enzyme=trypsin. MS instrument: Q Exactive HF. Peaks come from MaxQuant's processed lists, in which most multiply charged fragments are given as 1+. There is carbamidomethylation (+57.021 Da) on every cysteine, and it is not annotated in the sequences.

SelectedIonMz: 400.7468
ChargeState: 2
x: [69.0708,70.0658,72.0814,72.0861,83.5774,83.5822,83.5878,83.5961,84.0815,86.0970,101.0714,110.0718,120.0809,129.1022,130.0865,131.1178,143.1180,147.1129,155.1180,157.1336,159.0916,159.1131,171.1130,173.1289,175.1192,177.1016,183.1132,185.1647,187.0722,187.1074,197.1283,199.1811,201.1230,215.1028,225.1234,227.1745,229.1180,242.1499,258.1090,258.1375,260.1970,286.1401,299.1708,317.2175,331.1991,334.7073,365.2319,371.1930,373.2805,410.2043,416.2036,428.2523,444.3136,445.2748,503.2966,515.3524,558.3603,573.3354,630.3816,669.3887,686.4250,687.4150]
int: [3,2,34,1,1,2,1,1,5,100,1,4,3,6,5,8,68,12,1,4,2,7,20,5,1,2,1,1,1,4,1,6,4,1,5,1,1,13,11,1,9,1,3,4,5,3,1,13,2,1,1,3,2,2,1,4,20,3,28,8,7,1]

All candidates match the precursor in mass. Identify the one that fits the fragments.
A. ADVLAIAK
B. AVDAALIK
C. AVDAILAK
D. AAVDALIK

AVDAALIK, labeled B.

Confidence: very high
Interpreted peaks:
* 147.1129 = y1 +K
* 260.1970 = y2 +I
* 373.2805 = y3 +L
* 444.3136 = y4 +A
* 515.3524 = y5 +A
* 630.3816 = y6 +D
* 365.2319 = y7++ +V
* 171.1130 = b2 +AV
* 286.1401 = b3 +D
* 129.1022 = y1-H2O
* 130.0865 = y1-NH3
* 410.2043 = b5-H2O
* 143.1180 = a2
* 187.0722 = internal-DA
* 187.1074 = internal-VD-CO
* 199.1811 = internal-LI-CO
* 215.1028 = internal-VD
* 227.1745 = internal-LI
* 258.1090 = internal-DAA
* 371.1930 = internal-DAAL
* 72.0814 = imm. V
* 84.0815 = imm. K-NH3
* 86.0970 = imm. L/I